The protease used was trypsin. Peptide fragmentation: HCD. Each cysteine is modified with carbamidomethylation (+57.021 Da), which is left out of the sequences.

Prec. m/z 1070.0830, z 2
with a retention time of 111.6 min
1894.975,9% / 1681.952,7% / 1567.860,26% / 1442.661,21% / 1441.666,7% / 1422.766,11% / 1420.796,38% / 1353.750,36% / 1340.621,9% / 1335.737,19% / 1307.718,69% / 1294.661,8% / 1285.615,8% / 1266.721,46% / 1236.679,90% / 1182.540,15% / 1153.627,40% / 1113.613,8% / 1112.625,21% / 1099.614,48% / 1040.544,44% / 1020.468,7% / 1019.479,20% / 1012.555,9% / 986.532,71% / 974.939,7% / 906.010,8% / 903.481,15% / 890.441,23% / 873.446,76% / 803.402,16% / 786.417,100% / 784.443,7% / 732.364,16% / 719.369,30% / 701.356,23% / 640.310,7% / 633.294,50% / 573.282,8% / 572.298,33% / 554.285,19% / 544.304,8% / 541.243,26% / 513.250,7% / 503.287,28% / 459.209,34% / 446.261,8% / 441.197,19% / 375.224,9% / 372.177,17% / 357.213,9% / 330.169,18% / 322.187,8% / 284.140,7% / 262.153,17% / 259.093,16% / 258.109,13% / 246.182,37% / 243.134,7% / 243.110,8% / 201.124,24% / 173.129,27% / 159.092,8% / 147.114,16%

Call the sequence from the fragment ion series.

Precursor neutral mass is 2138.151 Da (m/z 1070.0830, charge state 2+).

y series from the C-terminal end, starting value H2O + H+ (19.018):
y1 147.114: +128.096 = K
y2 246.182: +99.068 = V
y3 375.224: +129.042 = E
y4 446.261: +71.037 = A
y5 503.287: +57.026 = G
y7 786.417: +283.130 = a gap that could be P + W
y8 873.446: +87.029 = S
y9 986.532: +113.086 = L/I
y10 1099.614: +113.082 = L/I
y11 1236.679: +137.065 = H
y12 1307.718: +71.039 = A
y13 1420.796: +113.078 = L/I
y14 1567.860: +147.064 = F
Delta (MH+ - last y): 571.30 = residues left unassigned

b series | from N-terminus | start H+ (1.007):
b2 201.124: +200.117 = a gap that could be L/I + S, or T + V
b3 330.169: +129.045 = perhaps E
b4 459.209: +129.040 = E
b5 572.298: +113.089 = L/I
b6 719.369: +147.071 = F
b8 903.481: +184.112 = a gap that could be A + L/I
b9 1040.544: +137.063 = H
b10 1153.627: +113.083 = L/I
b11 1266.721: +113.094 = L/I
b12 1353.750: +87.029 = S

That gives <gap 200.117><gap 129.045>ELFLAHLLS<gap 283.130>GAEVK; these steps do not settle the rest. L = Leu or Ile.

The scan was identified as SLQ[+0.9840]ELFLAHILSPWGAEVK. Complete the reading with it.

Gap 200.117 -> SL (200.116)
Gap 129.045 -> Q[+0.9840] (129.043)
Gap 283.130 -> PW (283.132)
Total: 2138.141 Da calculated, 2138.151 Da from the precursor.

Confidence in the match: confident
Matched peaks: 147.114 is y1 | 159.092 is Imm-W | 173.129 is a2 | 201.124 is b2 | 243.134 is LQ[+0.9840] internal | 246.182 is y2 | 258.109 is GAE internal | 259.093 is Q[+0.9840]E internal | 284.140 is PW internal | 322.187 is LAH internal | 330.169 is b3 | 357.213 is y3-H2O | 372.177 is LQ[+0.9840]E internal | 375.224 is y3 | 441.197 is b4-H2O | 446.261 is y4 | 459.209 is b4 | 503.287 is y5 | 541.243 is PWGAE internal | 554.285 is b5-H2O | 572.298 is b5 | 640.310 is PWGAEV internal | 701.356 is b6-H2O | 719.369 is b6 | 784.443 is y14++ | 786.417 is y7 | 873.446 is y8 | 903.481 is b8 | 986.532 is y9 | 1012.555 is a9 | 1040.544 is b9 | 1099.614 is y10 | 1153.627 is b10 | 1236.679 is y11 | 1266.721 is b11 | 1307.718 is y12 | 1335.737 is b12-H2O | 1353.750 is b12 | 1420.796 is y13 | 1567.860 is y14